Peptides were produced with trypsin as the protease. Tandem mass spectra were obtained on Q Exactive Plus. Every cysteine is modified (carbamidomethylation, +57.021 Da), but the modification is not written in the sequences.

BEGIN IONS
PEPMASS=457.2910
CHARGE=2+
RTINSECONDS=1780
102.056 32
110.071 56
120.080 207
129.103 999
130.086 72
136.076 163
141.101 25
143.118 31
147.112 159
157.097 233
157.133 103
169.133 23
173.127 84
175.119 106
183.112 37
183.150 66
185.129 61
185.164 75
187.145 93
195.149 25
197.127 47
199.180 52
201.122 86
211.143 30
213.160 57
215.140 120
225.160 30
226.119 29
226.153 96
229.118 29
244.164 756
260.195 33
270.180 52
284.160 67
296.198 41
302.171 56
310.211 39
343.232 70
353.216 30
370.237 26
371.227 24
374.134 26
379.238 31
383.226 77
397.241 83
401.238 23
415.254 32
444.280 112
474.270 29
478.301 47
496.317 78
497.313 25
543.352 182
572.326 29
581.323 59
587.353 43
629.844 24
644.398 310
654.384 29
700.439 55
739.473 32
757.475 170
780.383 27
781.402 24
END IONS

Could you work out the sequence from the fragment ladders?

Since the precursor at m/z 457.2910 has charge 2+, its neutral mass is 912.567 Da.

Series: y; read from: C-terminus; start: water plus a proton (19.018):
y1 147.112: +128.094 = K
y2 244.164: +97.052 = P
y3 343.232: +99.068 = V
y4 444.280: +101.048 = T
y5 543.352: +99.072 = V
y6 644.398: +101.046 = T
y7 757.475: +113.077 = L/I
What remains between the final y ion and the whole peptide (MH+)? 156.10 = a mass that would fit R, or G + V

Start at 1.007 (a proton) and follow the b series from the N-terminus:
b? 157.097: +156.090 = a mass that would fit R, or G + V
b? 270.180: +113.083 = L/I
b? 371.227: +101.047 = T

From these steps alone: [156.090]LTVTVPK. Any L could be I.

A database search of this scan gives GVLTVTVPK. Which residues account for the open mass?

156.090: GV, 156.090 by calculation
Its calculated mass is 912.564 Da, and the precursor gives 912.567.

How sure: very strong, 99%
Assigned peaks:
- a2, 129.103
- y1-17, 130.086
- y1, 147.112
- b2, 157.097
- internal VP-28, 169.133
- internal TV-28, 173.127
- internal TV-18, 183.112
- internal VL-28, 185.164
- internal LT-28, 187.145
- internal VP, 197.127
- internal TV, 201.122
- internal VL, 213.160
- internal LT, 215.140
- y2-18, 226.153
- y2, 244.164
- b3, 270.180
- internal TVT-18, 284.160
- internal TVT, 302.171
- y3, 343.232
- b4-18, 353.216
- y7-18^2, 370.237
- b4, 371.227
- y7^2, 379.238
- internal VTVP, 397.241
- internal TVTV, 401.238
- internal LTVT, 415.254
- y4, 444.280
- y5, 543.352
- y6, 644.398
- y7-18, 739.473
- y7, 757.475